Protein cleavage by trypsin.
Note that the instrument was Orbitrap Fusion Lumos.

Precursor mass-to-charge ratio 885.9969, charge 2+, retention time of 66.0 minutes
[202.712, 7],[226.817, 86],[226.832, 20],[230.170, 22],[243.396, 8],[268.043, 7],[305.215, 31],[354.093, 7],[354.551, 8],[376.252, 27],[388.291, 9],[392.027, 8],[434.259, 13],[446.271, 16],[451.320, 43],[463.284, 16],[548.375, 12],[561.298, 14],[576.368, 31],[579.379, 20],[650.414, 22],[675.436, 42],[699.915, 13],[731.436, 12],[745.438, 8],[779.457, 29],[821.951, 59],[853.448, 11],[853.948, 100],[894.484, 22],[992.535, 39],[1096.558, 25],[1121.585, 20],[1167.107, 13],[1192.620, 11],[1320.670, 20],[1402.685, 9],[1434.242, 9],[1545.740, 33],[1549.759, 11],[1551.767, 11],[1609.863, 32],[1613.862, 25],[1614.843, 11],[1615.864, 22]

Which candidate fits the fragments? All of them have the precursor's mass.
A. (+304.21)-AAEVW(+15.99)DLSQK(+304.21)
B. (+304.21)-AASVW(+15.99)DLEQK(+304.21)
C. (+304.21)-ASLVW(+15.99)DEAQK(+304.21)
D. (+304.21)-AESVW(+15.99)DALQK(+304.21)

Which one? C, (+304.21)-ASLVW(+15.99)DEAQK(+304.21). Count of matched b and y ions: 5 for A, 5 for B, 14 for C and 5 for D.

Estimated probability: 90%
Peak labels: whole tag 305.22 | b1 376.25 | y1 451.32 | b2 463.28 | a3 548.38 | b3 576.37 | y2 579.38 | y3 650.41 | b4 675.44 | y4 779.46 | y5 894.48 | b6 992.54 | y6 1096.56 | b7 1121.59 | b8 1192.62 | b9 1320.67